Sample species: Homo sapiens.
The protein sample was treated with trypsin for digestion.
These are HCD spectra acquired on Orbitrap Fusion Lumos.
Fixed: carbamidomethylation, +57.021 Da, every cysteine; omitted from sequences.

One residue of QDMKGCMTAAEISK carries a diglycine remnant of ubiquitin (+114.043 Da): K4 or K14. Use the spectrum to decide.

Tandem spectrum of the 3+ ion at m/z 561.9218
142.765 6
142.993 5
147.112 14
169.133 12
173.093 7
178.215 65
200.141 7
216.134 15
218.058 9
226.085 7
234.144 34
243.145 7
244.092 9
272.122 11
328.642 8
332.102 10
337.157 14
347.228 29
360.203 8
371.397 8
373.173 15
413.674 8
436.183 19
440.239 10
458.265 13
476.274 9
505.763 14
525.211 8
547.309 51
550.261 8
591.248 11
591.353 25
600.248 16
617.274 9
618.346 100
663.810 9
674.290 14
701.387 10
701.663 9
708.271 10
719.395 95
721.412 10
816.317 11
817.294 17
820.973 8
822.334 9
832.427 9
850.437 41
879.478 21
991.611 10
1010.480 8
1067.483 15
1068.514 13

The peptide is QDMK(gg)GCMTAAEISK, with the modification on K4. Evidence: y(5) at 547.309, y(6) at 618.346 and y(7) at 719.395. Fits K4. Does not fit K14.

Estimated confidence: confident, 99%
Ion assignments:
m/z 618.35: y(6)
m/z 719.40: y(7)
m/z 547.31: y(5)
m/z 850.44: y(8)
m/z 234.14: y(2)
m/z 347.23: y(3)
m/z 817.29: b(6)-NH3
m/z 600.25: b(4)-NH3
m/z 1067.48: y(10)
m/z 216.13: y(2)-H2O
m/z 373.17: internal TAAE
m/z 674.29: b(5)
m/z 147.11: y(1)
m/z 458.27: y(4)-H2O
m/z 816.32: b(6)-H2O
m/z 272.12: internal AAE
m/z 701.39: y(7)-H2O
m/z 476.27: y(4)
m/z 244.09: b(2)
m/z 218.06: internal GC
m/z 617.27: b(4)
m/z 832.43: y(8)-H2O
m/z 1010.48: y(9)
m/z 328.64: b(5)-H2O²⁺
m/z 360.20: y(7)²⁺
m/z 226.09: b(2)-H2O
m/z 173.09: internal TA